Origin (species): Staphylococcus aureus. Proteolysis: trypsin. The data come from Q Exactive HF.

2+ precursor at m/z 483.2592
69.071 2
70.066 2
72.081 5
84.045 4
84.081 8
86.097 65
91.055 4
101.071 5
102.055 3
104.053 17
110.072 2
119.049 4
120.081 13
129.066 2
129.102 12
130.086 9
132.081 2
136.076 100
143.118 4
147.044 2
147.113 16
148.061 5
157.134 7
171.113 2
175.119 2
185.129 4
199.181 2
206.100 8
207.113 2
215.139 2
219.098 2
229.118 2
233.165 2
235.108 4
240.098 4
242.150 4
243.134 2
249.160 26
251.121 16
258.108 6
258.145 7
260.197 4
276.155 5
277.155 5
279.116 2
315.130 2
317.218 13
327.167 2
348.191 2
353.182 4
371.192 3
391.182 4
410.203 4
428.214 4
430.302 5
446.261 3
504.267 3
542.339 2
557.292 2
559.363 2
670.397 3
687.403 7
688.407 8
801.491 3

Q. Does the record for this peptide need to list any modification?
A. None.

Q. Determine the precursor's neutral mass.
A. A neutral mass of 964.504 Da follows from (m/z − 1.00728) × 2.

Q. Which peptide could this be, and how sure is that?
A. MFLQEGIK
Confidence in the match: near certain
Other contenders: none

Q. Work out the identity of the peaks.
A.
imm(L/I): 86.097
imm(M): 104.053
y1: 147.113
a2: 251.121
imm(F): 120.081
y3: 317.218
y1-18: 129.102
y1-17: 130.086
imm(K-17): 84.081
y6: 687.403
imm(Q): 101.071
y2: 260.197
imm(E-18): 84.045
int(LQE-18): 353.182
int(LQEG): 428.214
imm(E): 102.055
int(LQE): 371.192
y4: 446.261
b2: 279.116
y5-17: 557.292
int(QEG): 315.130

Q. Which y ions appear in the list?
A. y1, y2, y3, y4 and y6.